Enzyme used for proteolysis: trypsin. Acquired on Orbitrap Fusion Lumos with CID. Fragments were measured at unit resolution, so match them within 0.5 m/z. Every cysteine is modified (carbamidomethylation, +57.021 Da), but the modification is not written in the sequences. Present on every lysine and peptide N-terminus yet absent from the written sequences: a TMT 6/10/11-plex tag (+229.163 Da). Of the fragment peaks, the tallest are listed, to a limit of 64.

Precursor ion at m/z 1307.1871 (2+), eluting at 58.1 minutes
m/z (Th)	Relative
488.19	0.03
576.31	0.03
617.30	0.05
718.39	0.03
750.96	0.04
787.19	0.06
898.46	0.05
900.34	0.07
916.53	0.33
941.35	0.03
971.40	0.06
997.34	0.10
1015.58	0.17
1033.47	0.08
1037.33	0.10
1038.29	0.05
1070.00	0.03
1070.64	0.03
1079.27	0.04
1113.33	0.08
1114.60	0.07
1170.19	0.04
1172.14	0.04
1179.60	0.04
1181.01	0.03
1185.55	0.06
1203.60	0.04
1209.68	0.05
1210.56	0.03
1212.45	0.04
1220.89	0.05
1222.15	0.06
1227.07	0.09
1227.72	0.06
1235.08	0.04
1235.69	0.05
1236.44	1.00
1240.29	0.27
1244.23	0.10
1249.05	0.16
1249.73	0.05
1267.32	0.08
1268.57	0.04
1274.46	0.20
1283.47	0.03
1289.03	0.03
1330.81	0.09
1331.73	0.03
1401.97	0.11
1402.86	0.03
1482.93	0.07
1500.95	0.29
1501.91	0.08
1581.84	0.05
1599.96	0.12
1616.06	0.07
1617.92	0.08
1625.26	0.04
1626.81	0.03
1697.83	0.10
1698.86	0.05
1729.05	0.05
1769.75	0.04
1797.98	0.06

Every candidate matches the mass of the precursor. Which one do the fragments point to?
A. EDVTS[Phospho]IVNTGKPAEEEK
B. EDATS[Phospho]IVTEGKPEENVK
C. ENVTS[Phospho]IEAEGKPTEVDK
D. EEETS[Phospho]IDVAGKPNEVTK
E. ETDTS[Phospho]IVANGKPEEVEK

D (EEETS[Phospho]IDVAGKPNEVTK). Matches (b and y ions) = 3 for A, 3 for B, 4 for C, 15 for D and 2 for E.

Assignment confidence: 0.95
Peak labels: b2 at 488.19, y3 at 576.31, b3 at 617.30, b4 at 718.39, y10++ at 750.96, b6-H3PO4 at 900.34, y6 at 916.53, b7-H3PO4 at 1015.58, b16-H3PO4++ at 1070.64, y16-H3PO4++ at 1079.27, b7 at 1113.33, b8-H3PO4 at 1114.60, b9-H3PO4 at 1185.55, b8 at 1212.45, b9 at 1283.47, y8 at 1330.81, y8 iso1 at 1331.73, y9 at 1401.97, y9 iso1 at 1402.86, y10-H2O at 1482.93, y10 at 1500.95, y10 iso1 at 1501.91, b11-H3PO4 at 1599.96, y11 at 1616.06, b11 at 1697.83, b11 iso1 at 1698.86, y12 at 1729.05, y13-H3PO4 at 1797.98